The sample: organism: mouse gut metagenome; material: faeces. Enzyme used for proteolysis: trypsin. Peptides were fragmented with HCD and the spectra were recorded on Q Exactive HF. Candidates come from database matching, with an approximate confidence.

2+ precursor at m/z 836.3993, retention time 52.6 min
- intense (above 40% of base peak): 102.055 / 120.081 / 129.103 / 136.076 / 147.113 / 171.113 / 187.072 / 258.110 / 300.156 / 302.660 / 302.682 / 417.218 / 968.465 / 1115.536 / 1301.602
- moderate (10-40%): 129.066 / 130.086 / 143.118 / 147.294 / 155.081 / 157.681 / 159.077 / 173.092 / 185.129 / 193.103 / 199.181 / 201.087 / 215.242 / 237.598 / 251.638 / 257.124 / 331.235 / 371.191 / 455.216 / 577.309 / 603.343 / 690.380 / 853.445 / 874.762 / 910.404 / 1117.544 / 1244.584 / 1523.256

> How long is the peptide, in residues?
It contains 16 residues.

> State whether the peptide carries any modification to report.
No, none to report.

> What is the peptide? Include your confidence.
IGEAGEFDYSGSQALK
Certainty: 0.99
Lower-ranked matches: none

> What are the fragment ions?
102.055 [imm. E]; 120.081 [imm. F]; 129.066 [internal-AG]; 129.103 [y1-H2O]; 130.086 [y1-NH3]; 136.076 [imm. Y]; 143.118 [a2]; 147.113 [y1]; 159.077 [internal-GE-CO]; 171.113 [b2]; 173.092 [internal-EA-CO]; 185.129 [internal-AL]; 187.072 [internal-GE]; 201.087 [internal-EA]; 258.110 [internal-GEA]; 300.156 [b3]; 331.235 [y3]; 371.191 [b4]; 603.343 [y6]; 690.380 [y7]; 853.445 [y8]; 968.465 [y9]; 1115.536 [y10]; 1244.584 [y11]; 1301.602 [y12]

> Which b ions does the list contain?
b2, b3 and b4.

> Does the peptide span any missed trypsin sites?
Missed cleavages: none.

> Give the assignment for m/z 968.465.
That's y9 at m/z 968.465, in other words the last 9 residues (DYSGSQALK), charge 1+.